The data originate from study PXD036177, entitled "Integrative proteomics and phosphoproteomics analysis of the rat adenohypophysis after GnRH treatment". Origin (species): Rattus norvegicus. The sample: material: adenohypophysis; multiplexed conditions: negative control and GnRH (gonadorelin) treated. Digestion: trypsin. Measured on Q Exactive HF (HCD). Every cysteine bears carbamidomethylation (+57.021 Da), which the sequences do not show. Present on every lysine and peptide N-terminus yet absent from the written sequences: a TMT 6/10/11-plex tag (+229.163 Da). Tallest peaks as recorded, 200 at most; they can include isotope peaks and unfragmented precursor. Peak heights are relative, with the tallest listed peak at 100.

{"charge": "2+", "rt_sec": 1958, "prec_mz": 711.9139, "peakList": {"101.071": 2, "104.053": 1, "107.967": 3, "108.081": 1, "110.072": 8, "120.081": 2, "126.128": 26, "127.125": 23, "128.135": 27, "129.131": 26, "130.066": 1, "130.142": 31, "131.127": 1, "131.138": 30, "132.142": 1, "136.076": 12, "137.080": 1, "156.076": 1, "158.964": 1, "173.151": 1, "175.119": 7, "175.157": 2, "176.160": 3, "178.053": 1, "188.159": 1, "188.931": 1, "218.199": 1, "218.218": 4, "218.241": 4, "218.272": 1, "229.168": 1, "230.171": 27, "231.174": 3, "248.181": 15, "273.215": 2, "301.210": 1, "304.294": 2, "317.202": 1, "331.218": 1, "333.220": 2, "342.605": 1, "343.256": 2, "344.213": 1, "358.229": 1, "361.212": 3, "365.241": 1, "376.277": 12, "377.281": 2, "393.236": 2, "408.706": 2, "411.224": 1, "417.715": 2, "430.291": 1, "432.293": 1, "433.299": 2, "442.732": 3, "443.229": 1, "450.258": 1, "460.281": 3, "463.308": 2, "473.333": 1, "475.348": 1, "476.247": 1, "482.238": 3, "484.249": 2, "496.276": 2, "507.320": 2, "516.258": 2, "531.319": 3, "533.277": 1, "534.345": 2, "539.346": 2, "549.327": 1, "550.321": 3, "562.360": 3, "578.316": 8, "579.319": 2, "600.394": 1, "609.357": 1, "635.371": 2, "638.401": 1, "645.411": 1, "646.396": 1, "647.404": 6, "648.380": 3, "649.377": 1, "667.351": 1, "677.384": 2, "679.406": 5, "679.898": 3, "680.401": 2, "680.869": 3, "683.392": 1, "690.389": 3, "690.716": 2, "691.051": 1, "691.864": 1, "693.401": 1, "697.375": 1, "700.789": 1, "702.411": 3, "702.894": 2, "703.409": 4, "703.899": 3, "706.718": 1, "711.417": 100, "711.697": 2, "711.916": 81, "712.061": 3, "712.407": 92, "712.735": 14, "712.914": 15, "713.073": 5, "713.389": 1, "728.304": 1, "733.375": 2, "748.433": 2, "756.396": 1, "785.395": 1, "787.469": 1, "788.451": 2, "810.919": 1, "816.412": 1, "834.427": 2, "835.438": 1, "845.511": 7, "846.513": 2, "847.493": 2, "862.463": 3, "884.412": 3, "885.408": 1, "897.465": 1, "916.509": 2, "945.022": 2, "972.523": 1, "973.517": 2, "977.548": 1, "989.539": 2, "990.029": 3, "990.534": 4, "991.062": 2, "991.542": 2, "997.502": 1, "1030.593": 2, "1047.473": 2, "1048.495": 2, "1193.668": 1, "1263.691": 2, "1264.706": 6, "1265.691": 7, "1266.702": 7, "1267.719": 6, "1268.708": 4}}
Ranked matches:
1. YGQPIQMK - 99%
Theoretical neutral mass: 1421.8107 Da
Cleavages seen: 6 of 7
Measured neutral mass: 1421.813 Da
Residues the ladder does not order: P4-I5
Identified fragments: 376.28 [y1]; 507.32 [y2]; 635.37 [y3]; 845.51 [y5]; 1030.59 [y7]; 393.24 [b1]; 450.26 [b2]; 578.32 [b3]; 788.45 [b5]; 916.51 [b6]; 365.24 [a1]; 550.32 [a3]; 703.41 [prec-NH3^2]; 711.92 [prec^2]; 101.07 [imm. Q]; 104.05 [imm. M]; 136.08 [imm. Y]; 230.17 [intact tag]; 126.13 [reporter ion]; 127.13 [reporter ion]; 128.14 [reporter ion]; 129.13 [reporter ion]; 130.14 [reporter ion]; 131.14 [reporter ion]; 132.14 [reporter ion M+1]; 137.08 [imm. Y M+1]; 231.17 [intact tag M+1]; 377.28 [y1 M+1]; 579.32 [b3 M+1]; 846.51 [y5 M+1]
Apparently also in the isolation window: EHIM[Oxidation]QM[Oxidation]LQNADWK, 3+, precursor 712.03. Ions: 496.28 [b2]; 562.36 [y2]; 609.36 [b3]; 677.38 [y3]; 756.40 [b4]; 862.46 [y5]